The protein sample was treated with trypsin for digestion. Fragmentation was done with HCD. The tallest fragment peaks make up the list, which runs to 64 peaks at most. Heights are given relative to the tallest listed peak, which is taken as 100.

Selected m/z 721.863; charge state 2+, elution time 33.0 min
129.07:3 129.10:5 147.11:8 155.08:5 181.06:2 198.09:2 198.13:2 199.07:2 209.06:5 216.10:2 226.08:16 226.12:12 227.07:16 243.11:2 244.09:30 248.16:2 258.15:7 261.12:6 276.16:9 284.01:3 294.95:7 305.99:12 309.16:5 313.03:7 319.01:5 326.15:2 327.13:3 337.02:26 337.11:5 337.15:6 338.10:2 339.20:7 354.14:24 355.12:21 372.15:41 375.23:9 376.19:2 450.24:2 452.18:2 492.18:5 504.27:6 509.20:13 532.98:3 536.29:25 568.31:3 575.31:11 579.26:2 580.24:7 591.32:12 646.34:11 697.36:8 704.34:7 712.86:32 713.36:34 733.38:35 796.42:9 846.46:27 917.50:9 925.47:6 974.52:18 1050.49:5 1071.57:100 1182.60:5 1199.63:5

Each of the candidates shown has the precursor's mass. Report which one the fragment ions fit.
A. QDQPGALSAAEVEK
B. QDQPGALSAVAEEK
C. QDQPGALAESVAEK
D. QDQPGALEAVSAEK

A, that is, QDQPGALSAAEVEK.

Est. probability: 0.99
Marked peaks: y(11) at 1071.57, b(3) at 372.15, y(7) at 733.38, precursor-NH3 2+ at 713.36, precursor-H2O 2+ at 712.86, b(2) at 244.09, y(8) at 846.46, y(11) 2+ at 536.29, b(3)-H2O at 354.14, b(3)-NH3 at 355.12, y(10) at 974.52, b(2)-NH3 at 227.07, b(2)-H2O at 226.08, b(5)-NH3 at 509.20, y(12)-H2O 2+ at 591.32, internal QP at 226.12, y(6) at 646.34, y(5) at 575.31, y(2) at 276.16, y(3) at 375.23, y(9) at 917.50, y(1) at 147.11, y(2)-H2O at 258.15, internal PGAL at 339.20, b(6)-NH3 at 580.24, y(4) at 504.27, b(11)-H2O at 1050.49, internal PG at 155.08, y(12)-NH3 at 1182.60, y(1)-H2O at 129.10, y(12) at 1199.63, internal GA at 129.07, b(4)-NH3 at 452.18, internal QP-CO at 198.13, b(6)-H2O at 579.26, a(2) at 216.10